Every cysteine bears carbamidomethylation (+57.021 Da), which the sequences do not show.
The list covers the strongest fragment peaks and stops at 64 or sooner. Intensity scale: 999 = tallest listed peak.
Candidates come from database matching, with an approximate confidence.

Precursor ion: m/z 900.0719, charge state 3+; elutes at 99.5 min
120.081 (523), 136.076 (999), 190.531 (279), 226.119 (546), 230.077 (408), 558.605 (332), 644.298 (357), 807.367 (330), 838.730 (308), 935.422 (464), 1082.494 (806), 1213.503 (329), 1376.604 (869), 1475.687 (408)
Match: NDPFIDLNYMVYMFQYDSTHGK
Estimated probability: 0.90
Mods: none | Theoretical neutral mass: 2697.1880 Da | Bonds covered: 7 of 21 | Source protein: Glyceraldehyde-3-phosphate dehydrogenase (GAPDH, P04406) | Location: 34-55 | Species: Homo sapiens | Precursor neutral mass: 2697.194 Da
Interpreted peaks: imm. F 120.081; imm. Y 136.076; b2 230.077; y6 644.298; y7 807.367; y8 935.422; y9 1082.494; y11 1376.604; y12 1475.687

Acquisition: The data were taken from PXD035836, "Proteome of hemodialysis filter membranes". The sample analysed here came from Homo sapiens. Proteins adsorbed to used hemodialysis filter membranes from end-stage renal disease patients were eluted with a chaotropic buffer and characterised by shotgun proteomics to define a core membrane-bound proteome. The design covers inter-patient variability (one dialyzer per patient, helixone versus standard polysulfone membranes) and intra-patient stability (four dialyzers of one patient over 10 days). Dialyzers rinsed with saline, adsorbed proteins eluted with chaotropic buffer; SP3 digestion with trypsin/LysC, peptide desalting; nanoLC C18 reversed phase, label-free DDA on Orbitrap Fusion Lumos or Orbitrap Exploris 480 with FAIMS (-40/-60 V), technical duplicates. Sample details: material: hemodialysis membrane eluate; clinical group: end stage renal disease; treatment: hemodialysis; extract: chaotropic buffer elution; time: day 9; method: Orbitrap Exploris 480 with FAIMS. Proteins were proteolysed with trypsin. Fragmentation mode: HCD.